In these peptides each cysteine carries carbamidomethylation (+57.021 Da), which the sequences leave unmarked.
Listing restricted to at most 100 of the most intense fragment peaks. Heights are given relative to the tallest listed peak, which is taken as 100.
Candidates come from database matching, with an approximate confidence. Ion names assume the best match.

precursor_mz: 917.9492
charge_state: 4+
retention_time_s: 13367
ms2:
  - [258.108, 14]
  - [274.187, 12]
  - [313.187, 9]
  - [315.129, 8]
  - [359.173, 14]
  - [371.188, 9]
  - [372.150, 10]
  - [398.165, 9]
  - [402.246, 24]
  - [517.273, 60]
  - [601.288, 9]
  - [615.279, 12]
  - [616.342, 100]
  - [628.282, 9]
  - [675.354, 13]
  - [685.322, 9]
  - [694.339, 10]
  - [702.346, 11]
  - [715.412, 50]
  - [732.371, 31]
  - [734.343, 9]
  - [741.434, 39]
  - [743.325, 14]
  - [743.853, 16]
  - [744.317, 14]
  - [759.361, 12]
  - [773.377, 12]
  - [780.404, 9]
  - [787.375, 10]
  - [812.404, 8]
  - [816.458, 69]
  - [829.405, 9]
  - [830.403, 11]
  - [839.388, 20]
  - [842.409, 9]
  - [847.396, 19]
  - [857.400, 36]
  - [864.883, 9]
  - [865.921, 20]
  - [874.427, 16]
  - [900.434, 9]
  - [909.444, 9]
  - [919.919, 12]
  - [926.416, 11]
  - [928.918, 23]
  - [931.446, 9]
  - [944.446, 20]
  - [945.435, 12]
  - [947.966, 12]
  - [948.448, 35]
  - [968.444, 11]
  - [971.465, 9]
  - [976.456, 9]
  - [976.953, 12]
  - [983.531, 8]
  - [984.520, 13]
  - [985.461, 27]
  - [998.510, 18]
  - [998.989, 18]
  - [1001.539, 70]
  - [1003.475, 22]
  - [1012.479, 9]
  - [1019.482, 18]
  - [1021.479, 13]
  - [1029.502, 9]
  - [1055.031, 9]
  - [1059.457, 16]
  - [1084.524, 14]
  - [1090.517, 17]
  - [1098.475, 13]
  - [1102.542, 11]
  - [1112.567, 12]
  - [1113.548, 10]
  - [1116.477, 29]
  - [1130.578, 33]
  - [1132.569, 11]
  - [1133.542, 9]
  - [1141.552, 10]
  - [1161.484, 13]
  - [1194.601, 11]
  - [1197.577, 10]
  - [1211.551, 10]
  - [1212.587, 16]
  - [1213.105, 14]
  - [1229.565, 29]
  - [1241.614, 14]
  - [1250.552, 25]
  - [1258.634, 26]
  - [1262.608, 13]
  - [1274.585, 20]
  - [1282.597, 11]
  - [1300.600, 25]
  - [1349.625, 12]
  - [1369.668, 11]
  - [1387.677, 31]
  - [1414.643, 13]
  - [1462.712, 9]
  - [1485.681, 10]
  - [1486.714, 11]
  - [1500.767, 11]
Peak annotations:
  274.187 y2 +VR
  402.246 y3 +Q
  517.273 y4 +D
  616.342 y5 +V
  715.412 y6 +V
  816.458 y7 +T
  1001.539 y9 +GQ
  1130.578 y10 +E
  1258.634 y11 +Q
  1387.677 y12 +E
  694.339 y12^2
  1500.767 y13 +L
  615.279 b5
  744.317 b6 +E
  857.400 b7 +I
  1059.457 b9 +SN(deam)
  1116.477 b10 +G
  1229.565 b11 +I
  1300.600 b12 +A
  1414.643 b13 +N
  1485.681 b14 +A
  864.883 b16^2 +DQ
  928.918 b17^2 +Q
  985.461 b18^2 +L
  1141.552 b21^2 +AQL
  983.531 y9-H2O
  984.520 y9-NH3
  1112.567 y10-H2O
  1113.548 y10-NH3
  1241.614 y11-NH3
  1369.668 y12-H2O
  839.388 b7-H2O
  926.416 b8-H2O
  1098.475 b10-H2O
  1211.551 b11-H2O
  1282.597 b12-H2O
  734.343 b14-H2O^2
  919.919 b17-H2O^2
  976.456 b18-H2O^2
  976.953 b18-NH3^2
  829.405 a7
  258.108 EQ internal
  313.187 QLA internal
  315.129 ADQ internal
  372.150 DQQ internal
Possible peptides:
1. EEAEREISN(deam)GIANADQQLAQLEQEGQTVVDQVR, 98%
Modifications: deamidation on N9 | Molecular formula: C150H246N46O61 | Matched intensity: 56% | Neutral mass: 3667.768 Da | Stretches of unproven order: E1-R5, S8-N9, D15-Q16, A19-Q20, G25-Q26, V32-R33

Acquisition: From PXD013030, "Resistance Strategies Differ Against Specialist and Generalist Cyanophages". Conditions of this sample: organism: Synechococcus; treatment: cyanophage infection. The proteins had been digested by trypsin. Spectra from Q Exactive, fragmentation method HCD.